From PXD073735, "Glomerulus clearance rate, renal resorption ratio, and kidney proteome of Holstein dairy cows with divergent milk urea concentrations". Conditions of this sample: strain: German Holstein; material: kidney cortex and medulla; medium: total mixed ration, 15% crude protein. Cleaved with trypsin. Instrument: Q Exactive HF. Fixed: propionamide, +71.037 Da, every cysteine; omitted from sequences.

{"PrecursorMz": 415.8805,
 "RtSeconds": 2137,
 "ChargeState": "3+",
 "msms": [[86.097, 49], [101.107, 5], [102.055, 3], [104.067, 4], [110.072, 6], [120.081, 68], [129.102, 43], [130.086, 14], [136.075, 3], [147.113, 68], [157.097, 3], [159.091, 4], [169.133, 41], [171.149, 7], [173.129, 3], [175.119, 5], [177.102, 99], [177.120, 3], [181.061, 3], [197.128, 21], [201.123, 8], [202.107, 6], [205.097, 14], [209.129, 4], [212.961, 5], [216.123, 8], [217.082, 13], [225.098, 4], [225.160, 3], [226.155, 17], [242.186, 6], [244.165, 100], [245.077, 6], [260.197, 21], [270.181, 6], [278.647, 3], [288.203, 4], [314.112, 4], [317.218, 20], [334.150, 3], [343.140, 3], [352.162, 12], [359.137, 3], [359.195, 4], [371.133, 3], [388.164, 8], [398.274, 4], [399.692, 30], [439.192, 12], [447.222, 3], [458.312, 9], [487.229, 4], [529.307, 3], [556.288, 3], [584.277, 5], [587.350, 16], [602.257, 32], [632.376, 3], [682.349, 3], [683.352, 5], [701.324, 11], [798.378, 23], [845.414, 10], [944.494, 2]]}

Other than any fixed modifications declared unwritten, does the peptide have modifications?
The answer is no.

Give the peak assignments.
147.113: y1 +K, 244.165: y2 +P, 359.195: y3 +D, 682.349: y6 +SHV, 845.414: y7 +Y, 205.097: b2 +GF, 129.102: y1-H2O, 130.086: y1-NH3, 226.155: y2-H2O, 177.102: a2, 169.133: internal PV-CO, 197.128: internal PV, 225.098: internal SH, 352.162: internal HVD, 388.164: internal YSH, 439.192: internal SHVD, 447.222: internal PVYS, 487.229: internal VYSH, 683.352: internal PVYSHV, 101.107: Imm-K, 110.072: Imm-H, 120.081: Imm-F, 136.075: Imm-Y

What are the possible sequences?
- GFPVYSHVDPK	0.99

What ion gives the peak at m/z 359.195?
m/z 359.195 is labelled y3, which refers to the last 3 residues (DPK), charge 1+.

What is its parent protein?
Glycine N-acyltransferase (GLYAT, Q2KIR7), residues 257 to 267.

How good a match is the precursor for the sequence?
Against the calculated m/z of 415.8803, the error is +0.6 ppm.

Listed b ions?
b2.